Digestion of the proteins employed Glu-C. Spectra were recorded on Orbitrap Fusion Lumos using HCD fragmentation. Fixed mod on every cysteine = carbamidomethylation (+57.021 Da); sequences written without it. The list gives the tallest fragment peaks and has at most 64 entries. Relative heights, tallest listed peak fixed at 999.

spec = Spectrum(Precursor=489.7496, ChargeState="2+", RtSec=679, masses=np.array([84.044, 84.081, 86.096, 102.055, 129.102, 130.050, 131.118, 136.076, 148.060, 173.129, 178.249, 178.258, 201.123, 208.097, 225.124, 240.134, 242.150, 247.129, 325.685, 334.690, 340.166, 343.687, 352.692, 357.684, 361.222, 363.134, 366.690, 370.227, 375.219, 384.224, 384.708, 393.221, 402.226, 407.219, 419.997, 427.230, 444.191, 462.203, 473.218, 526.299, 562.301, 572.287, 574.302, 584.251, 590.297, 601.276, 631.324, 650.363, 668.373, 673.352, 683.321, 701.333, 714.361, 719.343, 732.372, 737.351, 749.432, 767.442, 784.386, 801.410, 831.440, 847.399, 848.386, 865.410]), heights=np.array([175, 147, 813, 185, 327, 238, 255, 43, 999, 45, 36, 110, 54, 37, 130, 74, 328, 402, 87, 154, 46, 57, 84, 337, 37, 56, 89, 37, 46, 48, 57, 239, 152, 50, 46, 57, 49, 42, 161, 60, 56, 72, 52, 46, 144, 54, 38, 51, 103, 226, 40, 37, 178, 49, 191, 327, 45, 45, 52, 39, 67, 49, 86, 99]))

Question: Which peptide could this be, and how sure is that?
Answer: LQKGM[Oxidation]GTVE
P(correct): 0.99

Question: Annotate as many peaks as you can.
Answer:
  148.060 y1
  86.096 immonium L/I
  247.129 y2
  357.684 b7-H2O^2
  242.150 b2
  737.351 y7
  130.050 y1-H2O
  673.352 y7-CH4SO
  732.372 b7
  102.055 immonium E
  714.361 b7-H2O
  84.044 immonium E-H2O
  84.081 immonium K-NH3
  225.124 b2-NH3
  668.373 b7-CH4SO
  865.410 y8
  366.690 b7^2
  848.386 y8-NH3
  831.440 b8
  363.134 int. GM[Oxidation]GT
  201.123 int. TV
  574.302 b5
  407.219 b8-H2O^2
  847.399 y8-H2O
  719.343 y7-H2O
  767.442 b8-CH4SO
  173.129 int. TV-CO
  801.410 y8-CH4SO
  631.324 b6